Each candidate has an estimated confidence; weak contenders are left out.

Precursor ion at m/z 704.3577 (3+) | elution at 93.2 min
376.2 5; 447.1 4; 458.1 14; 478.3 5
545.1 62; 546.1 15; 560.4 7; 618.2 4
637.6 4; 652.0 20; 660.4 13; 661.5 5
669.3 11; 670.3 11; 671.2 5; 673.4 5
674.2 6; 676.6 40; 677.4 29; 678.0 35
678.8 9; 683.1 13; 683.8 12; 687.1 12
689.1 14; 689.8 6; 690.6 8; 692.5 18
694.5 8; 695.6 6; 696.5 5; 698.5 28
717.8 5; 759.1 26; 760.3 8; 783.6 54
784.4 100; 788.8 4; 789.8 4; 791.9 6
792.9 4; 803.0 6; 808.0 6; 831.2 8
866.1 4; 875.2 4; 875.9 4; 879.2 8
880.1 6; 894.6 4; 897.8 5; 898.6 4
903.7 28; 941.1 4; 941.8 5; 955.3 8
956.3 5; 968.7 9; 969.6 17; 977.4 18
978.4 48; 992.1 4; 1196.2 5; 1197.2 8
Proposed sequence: (+229.16)-SIDVDRGFLSGPMGSGMR
Match confidence: 0.99
Calculated monoisotopic mass: 2110.0502 Da | Explained intensity: 31% | Bonds covered: 8 of 17 | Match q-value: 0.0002 | From protein: Myelin expression factor 2 (Myef2, Q8C854) | Residues: 489-506 | Order not fixed by the main ion series: S1-D3, V4-D5, R6-F8, L9-S10, P12-M13, G14-S15, M17-R18
Labelled peaks:
545.1  b3
546.1  b3+i
560.4  b8^2
660.4  b10^2
676.6  y13^2
689.1  b11^2
698.5  precursor-H2O^3
783.6  y15^2
803.0  b13^2
875.2  b15^2
903.7  b16^2

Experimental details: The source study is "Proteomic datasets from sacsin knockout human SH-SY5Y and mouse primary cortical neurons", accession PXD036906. Taxon: Mus musculus. The digestion used trypsin. These are CID spectra. Fragment m/z values are accurate only to about 0.5.